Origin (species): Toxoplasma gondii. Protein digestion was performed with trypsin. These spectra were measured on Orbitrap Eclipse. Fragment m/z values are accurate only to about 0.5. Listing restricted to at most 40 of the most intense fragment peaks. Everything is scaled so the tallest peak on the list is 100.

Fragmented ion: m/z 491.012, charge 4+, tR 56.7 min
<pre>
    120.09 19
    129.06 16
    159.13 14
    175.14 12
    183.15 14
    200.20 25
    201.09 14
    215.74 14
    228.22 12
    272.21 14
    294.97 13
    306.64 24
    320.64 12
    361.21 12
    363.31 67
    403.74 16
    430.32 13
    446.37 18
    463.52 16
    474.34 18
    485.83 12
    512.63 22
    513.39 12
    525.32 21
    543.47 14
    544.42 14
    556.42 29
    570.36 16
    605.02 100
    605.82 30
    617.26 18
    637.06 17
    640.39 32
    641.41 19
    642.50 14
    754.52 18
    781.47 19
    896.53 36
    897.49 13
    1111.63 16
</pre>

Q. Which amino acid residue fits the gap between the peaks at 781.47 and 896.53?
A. The observed gap, 115.06, agrees with the residue mass of aspartate (D), 115.03.

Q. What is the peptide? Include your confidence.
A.
1. LSARDPIPSKDC[Carbamidomethyl]LFSVR (0.99)

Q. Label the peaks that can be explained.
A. 175.14 y1; 361.21 y3; 781.47 y6; 896.53 y7; 1111.63 y9; 556.42 y9²⁺; 605.02 y10²⁺; 403.74 y10³⁺; 272.21 b3; 543.47 b5; 640.39 b6; 320.64 b6²⁺; 183.15 b2-H2O; 525.32 b5-H2O; 120.09 imm. F; 897.49 y7 M+1

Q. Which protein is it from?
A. Ser/Thr phosphatase family protein (TGME49_297650, S8GJY7), residues 467 to 483.

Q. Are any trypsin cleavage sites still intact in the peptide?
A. The peptide has 2, after R4 and K10.